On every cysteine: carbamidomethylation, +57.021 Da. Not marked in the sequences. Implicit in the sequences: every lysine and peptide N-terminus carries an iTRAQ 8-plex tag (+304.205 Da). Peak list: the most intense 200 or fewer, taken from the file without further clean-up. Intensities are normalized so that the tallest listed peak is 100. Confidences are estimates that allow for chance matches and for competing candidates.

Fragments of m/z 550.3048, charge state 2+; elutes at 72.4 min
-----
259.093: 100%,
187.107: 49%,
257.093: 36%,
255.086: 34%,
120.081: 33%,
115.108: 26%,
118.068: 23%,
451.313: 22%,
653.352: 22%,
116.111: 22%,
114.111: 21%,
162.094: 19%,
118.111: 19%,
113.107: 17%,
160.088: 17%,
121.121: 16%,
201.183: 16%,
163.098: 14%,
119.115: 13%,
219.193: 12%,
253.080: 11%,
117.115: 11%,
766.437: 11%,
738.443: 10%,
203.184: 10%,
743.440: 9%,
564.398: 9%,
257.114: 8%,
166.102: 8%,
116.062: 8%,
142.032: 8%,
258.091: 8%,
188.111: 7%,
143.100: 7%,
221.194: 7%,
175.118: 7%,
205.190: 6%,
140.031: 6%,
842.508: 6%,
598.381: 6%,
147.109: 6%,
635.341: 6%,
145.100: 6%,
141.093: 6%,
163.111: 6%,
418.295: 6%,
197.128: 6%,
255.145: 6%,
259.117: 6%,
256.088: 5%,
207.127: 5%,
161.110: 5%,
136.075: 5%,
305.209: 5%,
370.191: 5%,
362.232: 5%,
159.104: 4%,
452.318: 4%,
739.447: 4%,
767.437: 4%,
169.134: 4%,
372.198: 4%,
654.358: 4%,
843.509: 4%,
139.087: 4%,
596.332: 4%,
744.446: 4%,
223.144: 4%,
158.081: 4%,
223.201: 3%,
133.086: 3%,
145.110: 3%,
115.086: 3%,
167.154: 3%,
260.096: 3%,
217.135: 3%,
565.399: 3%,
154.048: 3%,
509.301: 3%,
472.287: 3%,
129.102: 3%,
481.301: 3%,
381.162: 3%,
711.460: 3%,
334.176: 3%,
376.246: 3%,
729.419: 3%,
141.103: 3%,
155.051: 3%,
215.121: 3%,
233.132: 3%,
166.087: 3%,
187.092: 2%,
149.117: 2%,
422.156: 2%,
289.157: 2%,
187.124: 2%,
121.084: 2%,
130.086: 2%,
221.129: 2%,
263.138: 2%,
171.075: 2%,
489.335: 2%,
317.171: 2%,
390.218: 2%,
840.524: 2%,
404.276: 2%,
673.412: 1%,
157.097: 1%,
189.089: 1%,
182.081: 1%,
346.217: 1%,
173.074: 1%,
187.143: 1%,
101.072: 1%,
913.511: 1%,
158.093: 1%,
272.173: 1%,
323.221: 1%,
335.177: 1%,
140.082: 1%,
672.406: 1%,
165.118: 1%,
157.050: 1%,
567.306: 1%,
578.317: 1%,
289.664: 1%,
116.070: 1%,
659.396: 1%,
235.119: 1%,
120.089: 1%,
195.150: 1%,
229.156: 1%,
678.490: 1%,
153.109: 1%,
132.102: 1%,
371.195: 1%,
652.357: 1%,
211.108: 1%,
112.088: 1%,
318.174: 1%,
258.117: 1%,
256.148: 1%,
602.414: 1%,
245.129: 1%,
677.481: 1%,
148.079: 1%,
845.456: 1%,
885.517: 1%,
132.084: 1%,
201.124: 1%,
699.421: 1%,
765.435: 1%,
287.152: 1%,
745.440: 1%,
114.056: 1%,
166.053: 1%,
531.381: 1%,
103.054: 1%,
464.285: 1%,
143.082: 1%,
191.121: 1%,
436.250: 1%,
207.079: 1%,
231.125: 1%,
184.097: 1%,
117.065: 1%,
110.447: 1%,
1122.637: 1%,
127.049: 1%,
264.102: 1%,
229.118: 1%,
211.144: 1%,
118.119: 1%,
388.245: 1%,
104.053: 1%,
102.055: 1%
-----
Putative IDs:
1) GFSGIFPA | high
Elemental formula: C46[13C]7H78N11[15N]O13
Error: -6.0 ppm
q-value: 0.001
Observed mass: 1098.595 Da
Stretches of unproven order: P7-A8
Peak assignments:
* 113.107 = reporter ion
* 114.111 = reporter ion
* 115.108 = reporter ion
* 116.111 = reporter ion
* 117.115 = reporter ion
* 118.111 = reporter ion
* 118.119 = reporter ion
* 119.115 = reporter ion
* 121.121 = reporter ion
* 187.107 = y2
* 188.111 = y2 13C
* 305.209 = whole tag
* 334.176 = y3
* 335.177 = y3 13C
* 362.232 = b1
* 481.301 = a2
* 509.301 = b2
* 578.317 = b3-H2O
* 596.332 = b3
* 635.341 = b4-H2O
* 653.352 = b4
* 654.358 = b4 13C
* 738.443 = a5
* 739.447 = a5 13C
* 766.437 = b5
* 767.437 = b5 13C
* 913.511 = b6

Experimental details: This one is from Homo sapiens. The sample: material: uterosacral ligament connective tissue. Proteins were subjected to digestion with trypsin. Tandem mass spectra were obtained on Q Exactive.